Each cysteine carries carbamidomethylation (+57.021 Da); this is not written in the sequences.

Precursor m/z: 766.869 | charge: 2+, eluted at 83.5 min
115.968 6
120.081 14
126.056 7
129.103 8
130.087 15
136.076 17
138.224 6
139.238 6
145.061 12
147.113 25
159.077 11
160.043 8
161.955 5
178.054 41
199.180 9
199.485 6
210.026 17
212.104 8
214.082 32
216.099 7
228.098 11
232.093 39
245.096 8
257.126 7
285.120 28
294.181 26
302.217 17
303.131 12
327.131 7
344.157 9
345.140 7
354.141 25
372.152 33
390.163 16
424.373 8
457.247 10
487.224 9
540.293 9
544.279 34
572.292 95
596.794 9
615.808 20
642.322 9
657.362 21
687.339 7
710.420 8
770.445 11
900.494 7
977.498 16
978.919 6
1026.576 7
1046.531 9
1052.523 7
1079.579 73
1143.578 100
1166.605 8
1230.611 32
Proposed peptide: SGSASPM[Oxidation]ELLSYFK - very high
Mods: oxidation on M7
Chemical formula: C68H105N15O23S
Theoretical neutral mass: 1531.7228 Da
Matched intensity: 74%
Source protein: Myeloperoxidase (MPO, P05164)
Residues: 90-103
Protein's organism: Homo sapiens
Observed mass: 1531.723 Da
Stretches of unproven order: S1-G2, M7-E8
Annotation: 120.081 (imm. F), 129.103 (y1-18), 130.087 (y1-17), 136.076 (imm. Y), 145.061 (b2), 147.113 (y1), 159.077 (internal SA), 214.082 (b3-18), 216.099 (internal GSA), 232.093 (b3), 245.096 (internal PM[Oxidation]), 285.120 (b4-18), 294.181 (y2), 303.131 (b4), 372.152 (b5-18), 390.163 (b5), 457.247 (y3), 487.224 (internal PM[Oxidation]EL), 540.293 (y9-64^2), 544.279 (y4), 572.292 (y9^2), 615.808 (y10^2), 642.322 (y11-18^2), 657.362 (y5), 687.339 (internal PM[Oxidation]ELLS), 770.445 (y6), 1046.531 (y8), 1079.579 (y9-64), 1143.578 (y9), 1166.605 (y10-64), 1230.611 (y10)

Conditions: The sample originates from Homo sapiens. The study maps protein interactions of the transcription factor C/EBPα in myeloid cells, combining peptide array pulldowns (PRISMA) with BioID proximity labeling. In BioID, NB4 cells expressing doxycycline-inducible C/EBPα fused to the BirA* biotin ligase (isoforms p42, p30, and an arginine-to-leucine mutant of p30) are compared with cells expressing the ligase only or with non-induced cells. The sample: strain: NB4; material: cells; extract: neutravidin pulldown of biotinylated proteins; method: BioID, label-free DDA, Q Exactive HF-X. Peptides were produced with trypsin as the protease. For these spectra the fragmentation method was HCD.